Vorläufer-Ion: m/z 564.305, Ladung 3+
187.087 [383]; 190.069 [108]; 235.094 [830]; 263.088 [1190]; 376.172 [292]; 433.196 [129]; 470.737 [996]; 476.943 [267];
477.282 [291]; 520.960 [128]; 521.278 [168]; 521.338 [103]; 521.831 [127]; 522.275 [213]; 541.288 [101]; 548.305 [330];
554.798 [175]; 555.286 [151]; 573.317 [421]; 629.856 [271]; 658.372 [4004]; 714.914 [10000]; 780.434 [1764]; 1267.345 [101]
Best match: MMIGLPGAGKTTWVTK (0.90)
Modified residues: none | Elemental formula: C76H127N19O20S2 | Intensity explained: 86% | Backbone bonds with an ion: 5 of 15 | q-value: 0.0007 | Species: Homo sapiens | Order not shown by the fragments: P6-K16
Marked peaks:
a2	235.094
b2	263.088
b3	376.172
b4	433.196
y14^3	476.943
y14^3 M+1	477.282
y11^2	573.317
y12^2	629.856
y13^2	658.372
y14^2	714.914
y15^2	780.434

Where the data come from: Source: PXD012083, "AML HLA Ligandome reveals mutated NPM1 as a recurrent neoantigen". Sample organism: Homo sapiens. The sample: material: peripheral blood mononuclear cells; clinical group: acute myeloid leukemia; extract: HLA-bound peptides (immunoprecipitation). Protease digestion: not performed. Fragmentation was carried out by CID.